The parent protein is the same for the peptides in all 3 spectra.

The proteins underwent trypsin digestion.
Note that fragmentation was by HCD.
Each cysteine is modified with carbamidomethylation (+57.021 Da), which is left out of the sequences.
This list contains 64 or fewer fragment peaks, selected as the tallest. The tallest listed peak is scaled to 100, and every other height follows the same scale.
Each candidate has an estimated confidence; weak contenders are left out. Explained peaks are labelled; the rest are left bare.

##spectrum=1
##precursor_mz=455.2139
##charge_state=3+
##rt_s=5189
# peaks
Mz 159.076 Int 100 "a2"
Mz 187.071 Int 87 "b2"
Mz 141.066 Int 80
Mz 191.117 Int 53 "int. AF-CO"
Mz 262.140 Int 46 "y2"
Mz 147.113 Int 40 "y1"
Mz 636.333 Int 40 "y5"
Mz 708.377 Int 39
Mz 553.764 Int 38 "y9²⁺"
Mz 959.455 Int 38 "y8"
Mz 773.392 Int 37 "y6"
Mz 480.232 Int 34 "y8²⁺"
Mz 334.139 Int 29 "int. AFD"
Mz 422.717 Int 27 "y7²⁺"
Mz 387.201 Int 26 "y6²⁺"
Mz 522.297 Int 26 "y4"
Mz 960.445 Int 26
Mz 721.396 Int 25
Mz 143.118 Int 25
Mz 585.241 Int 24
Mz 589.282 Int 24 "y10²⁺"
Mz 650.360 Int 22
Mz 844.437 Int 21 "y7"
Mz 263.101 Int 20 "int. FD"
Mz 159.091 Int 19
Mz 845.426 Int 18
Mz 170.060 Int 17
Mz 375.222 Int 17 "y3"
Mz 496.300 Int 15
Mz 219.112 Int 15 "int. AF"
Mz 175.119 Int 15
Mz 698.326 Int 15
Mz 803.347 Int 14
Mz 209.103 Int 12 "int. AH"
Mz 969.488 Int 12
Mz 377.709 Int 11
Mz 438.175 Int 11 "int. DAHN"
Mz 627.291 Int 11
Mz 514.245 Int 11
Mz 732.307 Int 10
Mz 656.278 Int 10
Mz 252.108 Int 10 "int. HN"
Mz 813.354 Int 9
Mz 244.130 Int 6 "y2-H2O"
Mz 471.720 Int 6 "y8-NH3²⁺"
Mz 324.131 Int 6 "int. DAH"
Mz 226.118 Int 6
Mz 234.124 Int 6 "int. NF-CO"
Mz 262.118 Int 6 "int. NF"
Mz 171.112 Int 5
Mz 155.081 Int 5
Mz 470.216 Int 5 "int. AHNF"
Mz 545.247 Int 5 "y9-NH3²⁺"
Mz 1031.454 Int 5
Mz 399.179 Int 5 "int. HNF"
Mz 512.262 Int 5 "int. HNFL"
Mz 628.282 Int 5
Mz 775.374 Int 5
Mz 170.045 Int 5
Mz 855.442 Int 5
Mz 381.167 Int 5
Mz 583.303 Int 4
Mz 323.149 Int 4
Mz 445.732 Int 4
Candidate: GEAFDAHNFLDK - 0.99

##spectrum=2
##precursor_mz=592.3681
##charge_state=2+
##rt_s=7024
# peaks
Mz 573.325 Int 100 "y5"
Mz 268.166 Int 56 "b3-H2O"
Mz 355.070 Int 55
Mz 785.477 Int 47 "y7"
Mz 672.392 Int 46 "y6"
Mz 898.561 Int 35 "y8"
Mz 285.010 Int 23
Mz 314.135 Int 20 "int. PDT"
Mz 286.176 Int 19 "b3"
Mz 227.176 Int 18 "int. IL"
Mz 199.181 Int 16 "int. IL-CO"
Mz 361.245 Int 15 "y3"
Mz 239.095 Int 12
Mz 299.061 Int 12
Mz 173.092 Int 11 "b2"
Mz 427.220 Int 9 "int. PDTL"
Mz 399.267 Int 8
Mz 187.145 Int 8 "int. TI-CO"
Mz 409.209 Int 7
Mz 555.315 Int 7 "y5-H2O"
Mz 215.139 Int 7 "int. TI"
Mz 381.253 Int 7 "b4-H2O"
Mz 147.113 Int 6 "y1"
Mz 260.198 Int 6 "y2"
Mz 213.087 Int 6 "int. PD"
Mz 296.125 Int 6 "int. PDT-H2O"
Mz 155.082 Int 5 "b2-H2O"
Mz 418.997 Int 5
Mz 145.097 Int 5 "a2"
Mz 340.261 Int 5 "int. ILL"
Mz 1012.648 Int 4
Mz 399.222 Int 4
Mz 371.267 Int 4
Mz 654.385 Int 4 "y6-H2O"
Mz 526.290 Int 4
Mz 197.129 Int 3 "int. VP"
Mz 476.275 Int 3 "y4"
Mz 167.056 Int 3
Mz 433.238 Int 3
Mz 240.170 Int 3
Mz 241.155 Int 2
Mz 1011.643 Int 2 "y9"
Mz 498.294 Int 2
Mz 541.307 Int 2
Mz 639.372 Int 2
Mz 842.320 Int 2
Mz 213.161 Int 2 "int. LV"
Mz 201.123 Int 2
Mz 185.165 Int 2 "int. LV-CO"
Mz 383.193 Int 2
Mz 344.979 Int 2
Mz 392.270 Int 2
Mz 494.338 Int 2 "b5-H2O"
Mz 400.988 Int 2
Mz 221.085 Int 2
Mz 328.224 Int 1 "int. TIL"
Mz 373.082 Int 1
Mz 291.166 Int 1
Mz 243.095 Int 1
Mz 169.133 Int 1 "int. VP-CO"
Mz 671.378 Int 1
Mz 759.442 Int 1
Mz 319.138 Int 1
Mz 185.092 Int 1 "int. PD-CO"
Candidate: ATILLVPDTLK - 0.99

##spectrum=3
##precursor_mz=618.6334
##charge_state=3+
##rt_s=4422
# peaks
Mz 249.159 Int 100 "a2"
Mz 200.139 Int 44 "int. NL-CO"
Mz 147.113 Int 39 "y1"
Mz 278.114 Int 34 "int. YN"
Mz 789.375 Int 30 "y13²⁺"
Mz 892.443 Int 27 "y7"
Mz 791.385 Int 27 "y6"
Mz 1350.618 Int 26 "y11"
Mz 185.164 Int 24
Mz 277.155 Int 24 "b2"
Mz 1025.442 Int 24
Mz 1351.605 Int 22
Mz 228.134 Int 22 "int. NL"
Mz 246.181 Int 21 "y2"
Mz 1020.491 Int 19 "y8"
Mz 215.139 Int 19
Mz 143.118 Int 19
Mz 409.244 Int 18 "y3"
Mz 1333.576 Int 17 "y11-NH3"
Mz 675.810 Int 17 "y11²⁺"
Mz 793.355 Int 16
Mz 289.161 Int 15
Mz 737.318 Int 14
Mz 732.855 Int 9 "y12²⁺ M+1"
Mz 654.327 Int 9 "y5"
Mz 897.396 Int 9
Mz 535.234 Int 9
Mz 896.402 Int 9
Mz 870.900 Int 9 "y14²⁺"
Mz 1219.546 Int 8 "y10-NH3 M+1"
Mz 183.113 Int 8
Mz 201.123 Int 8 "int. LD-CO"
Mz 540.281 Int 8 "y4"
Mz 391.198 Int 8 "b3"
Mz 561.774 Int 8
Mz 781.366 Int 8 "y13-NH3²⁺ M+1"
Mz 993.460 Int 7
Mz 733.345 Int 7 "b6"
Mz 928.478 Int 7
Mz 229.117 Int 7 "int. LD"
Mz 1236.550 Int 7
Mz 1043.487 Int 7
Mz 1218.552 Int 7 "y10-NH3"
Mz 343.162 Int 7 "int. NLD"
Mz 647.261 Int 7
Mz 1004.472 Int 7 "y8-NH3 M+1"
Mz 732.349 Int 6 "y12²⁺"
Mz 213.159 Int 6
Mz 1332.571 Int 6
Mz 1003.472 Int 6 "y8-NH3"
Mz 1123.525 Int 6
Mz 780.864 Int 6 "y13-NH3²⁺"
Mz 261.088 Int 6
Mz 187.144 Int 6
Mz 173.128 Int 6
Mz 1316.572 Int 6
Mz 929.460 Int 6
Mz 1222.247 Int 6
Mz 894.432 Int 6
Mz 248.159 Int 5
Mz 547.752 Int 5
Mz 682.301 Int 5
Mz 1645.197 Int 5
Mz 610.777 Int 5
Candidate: IYNLDNTQTHNMYVK - 0.99

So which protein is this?
UDP-N-acetylmuramoyl-tripeptide--D-alanyl-D-alanine ligase (murF, A0A1Z3N5B3, Bdellovibrio bacteriovorus).

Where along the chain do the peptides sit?
GEAFDAHNFLDK (46-57), ATILLVPDTLK (82-92), IYNLDNTQTHNMYVK (223-237).

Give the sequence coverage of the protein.
That is 38 of 473 residues, so 8%.